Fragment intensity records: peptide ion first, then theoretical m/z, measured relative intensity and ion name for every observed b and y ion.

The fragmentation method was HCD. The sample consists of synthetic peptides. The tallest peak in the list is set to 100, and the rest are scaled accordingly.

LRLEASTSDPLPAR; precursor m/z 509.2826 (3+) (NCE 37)
172.108(2) "y3++"
175.119(19) "y1"
246.156(2) "y2"
270.192(4) "b2"
277.176(11) "y5++"
343.209(67) "y3"
383.277(2) "b3"
456.293(15) "y4"
512.319(19) "b4"
553.346(100) "y5"
583.356(20) "b5"
668.373(6) "y6"
670.388(18) "b6"
755.405(4) "y7"
771.436(5) "b7"
858.468(4) "b8"
973.495(26) "b9"

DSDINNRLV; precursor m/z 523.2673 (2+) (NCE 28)
118.086(7) "y1"
203.066(14) "b2"
231.170(4) "y2"
318.093(40) "b3"
364.724(3) "y6++"
387.271(5) "y3"
408.186(4) "b7++"
431.177(4) "b4"
464.728(2) "b8++"
501.314(18) "y4"
615.357(100) "y5"
728.441(30) "y6"
815.364(13) "b7"
843.468(34) "y7"
928.448(7) "b8"

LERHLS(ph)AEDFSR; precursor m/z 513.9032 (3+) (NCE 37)
175.119(37) "y1"
243.134(7) "b2"
262.151(21) "y2"
268.651(19) "b4++"
325.193(7) "b5++"
399.235(54) "b3"
409.219(100) "y3"
524.246(73) "y4"
536.294(90) "b4"
566.245(4) "b9++"
649.378(9) "b5"
653.289(48) "y5"
724.326(30) "y6"

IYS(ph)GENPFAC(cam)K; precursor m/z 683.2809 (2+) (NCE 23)
147.113(12) "y1"
277.155(55) "b2"
307.143(32) "y2"
378.181(26) "y3"
444.153(16) "b3"
525.249(4) "y4"
622.302(72) "y5"
626.739(47) "y10++"
630.217(14) "b5"
736.345(38) "y6"
744.260(30) "b6"
865.387(8) "y7"
922.409(32) "y8"
988.381(7) "b8"
1059.418(10) "b9"
1089.407(100) "y9"
1219.449(6) "b10"
1252.470(13) "y10"

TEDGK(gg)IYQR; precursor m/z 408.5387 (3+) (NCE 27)
175.119(13) "y1"
231.098(27) "b2"
233.624(4) "y3++"
290.166(2) "y4++"
303.178(25) "y2"
323.146(3) "b5++"
346.124(5) "b3"
403.146(1) "b4"
411.235(10) "y5++"
439.746(6) "y6++"
466.241(100) "y3"
497.259(7) "y7++"
561.781(1) "y8++"
579.325(57) "y4"
645.284(6) "b5"
758.368(1) "b6"
821.463(2) "y5"
878.484(1) "y6"

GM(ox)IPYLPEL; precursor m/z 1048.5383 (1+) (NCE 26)
205.064(4) "b2"
318.148(7) "b3"
358.197(26) "y3"
415.201(2) "b4"
471.281(10) "y4"
578.264(30) "b5"
691.348(100) "b6"
731.397(34) "y6"
788.401(2) "b7"
844.482(5) "y7"
917.444(3) "b8"

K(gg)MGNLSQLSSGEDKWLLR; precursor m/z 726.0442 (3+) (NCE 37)
175.119(34) "y1"
288.203(13) "y2"
358.234(2) "y5++"
374.186(14) "b2"
401.287(23) "y3"
431.207(9) "b3"
437.216(3) "b7++"
508.780(5) "y8++"
545.250(14) "b4"
552.296(7) "y9++"
587.366(41) "y4"
595.812(14) "y10++"
652.354(10) "y11++"
658.334(20) "b5"
715.461(74) "y5"
745.366(10) "b6"
759.899(6) "y13++"
830.488(26) "y6"
873.425(12) "b7"
901.973(4) "y16++"
959.531(10) "y7"
1016.552(39) "y8"
1103.584(57) "y9"
1190.616(100) "y10"
1303.700(41) "y11"
1431.759(9) "y12"
1518.791(9) "y13"

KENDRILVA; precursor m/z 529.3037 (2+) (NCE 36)
189.123(14) "y2"
258.145(4) "b2"
322.162(18) "b5++"
378.704(17) "b6++"
435.246(44) "b7++"
484.780(16) "b8++"
487.215(3) "b4"
571.393(17) "y5"
643.316(12) "b5"
686.420(9) "y6"
756.400(12) "b6"
800.462(66) "y7"
869.484(29) "b7"
929.505(100) "y8"
968.552(3) "b8"

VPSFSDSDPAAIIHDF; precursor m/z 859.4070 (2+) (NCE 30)
166.086(5) "y1"
197.128(45) "b2"
281.113(3) "y2"
284.160(20) "b3"
418.172(100) "y3"
431.229(8) "b4"
518.261(4) "b5"
531.256(36) "y4"
633.288(8) "b6"
644.340(15) "y5"
715.377(7) "y6"
720.320(4) "b7"
776.868(12) "b15++"
786.414(5) "y7"
809.873(42) "y15++"
835.347(29) "b8"
883.467(53) "y8"
998.494(7) "y9"
1003.437(5) "b10"
1074.474(11) "b11"
1085.526(11) "y10"
1187.558(11) "b12"
1200.553(9) "y11"
1287.585(19) "y12"
1300.642(8) "b13"
1434.654(7) "y13"
1521.686(12) "y14"